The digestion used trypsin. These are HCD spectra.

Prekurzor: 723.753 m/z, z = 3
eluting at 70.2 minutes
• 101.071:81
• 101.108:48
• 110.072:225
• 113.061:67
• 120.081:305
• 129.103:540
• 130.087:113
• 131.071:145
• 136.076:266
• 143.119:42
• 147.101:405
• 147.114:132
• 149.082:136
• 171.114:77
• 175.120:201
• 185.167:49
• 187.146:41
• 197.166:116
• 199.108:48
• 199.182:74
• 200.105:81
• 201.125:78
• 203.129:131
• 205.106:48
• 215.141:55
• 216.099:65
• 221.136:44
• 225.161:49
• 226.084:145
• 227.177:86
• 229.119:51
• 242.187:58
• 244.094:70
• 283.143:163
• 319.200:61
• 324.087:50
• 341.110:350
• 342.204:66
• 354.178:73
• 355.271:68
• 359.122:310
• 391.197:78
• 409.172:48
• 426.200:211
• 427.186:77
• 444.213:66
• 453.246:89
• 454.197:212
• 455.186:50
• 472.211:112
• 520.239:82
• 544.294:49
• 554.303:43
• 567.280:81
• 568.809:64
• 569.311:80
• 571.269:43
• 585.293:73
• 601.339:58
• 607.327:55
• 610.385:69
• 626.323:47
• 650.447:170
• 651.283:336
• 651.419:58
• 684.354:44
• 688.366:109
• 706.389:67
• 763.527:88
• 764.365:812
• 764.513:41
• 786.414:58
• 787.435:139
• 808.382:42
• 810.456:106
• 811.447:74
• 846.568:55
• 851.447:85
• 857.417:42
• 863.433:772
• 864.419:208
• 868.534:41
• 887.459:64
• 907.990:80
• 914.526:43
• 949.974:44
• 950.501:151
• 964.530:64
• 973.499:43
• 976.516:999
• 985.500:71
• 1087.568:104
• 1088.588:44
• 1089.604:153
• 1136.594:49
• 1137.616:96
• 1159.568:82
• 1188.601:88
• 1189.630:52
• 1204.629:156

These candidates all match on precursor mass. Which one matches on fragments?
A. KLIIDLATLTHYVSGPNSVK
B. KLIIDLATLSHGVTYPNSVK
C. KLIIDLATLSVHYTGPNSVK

It is A, KLIIDLATLTHYVSGPNSVK. Compare the matched b and y ions: 13 for A, 8 for B and 9 for C.

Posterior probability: 99%
Fragment annotation:
129.10	y1-H2O
136.08	Y immonium
110.07	H immonium
950.50	y9
787.44	y8
147.11	y1
130.09	y1-NH3
688.37	y7
1087.57	y10
1188.60	y11
851.45	y16^2
907.99	y17^2
610.39	b11^2
355.27	b3
964.53	y18^2
601.34	y6
242.19	b2
225.16	b2-NH3
101.11	a1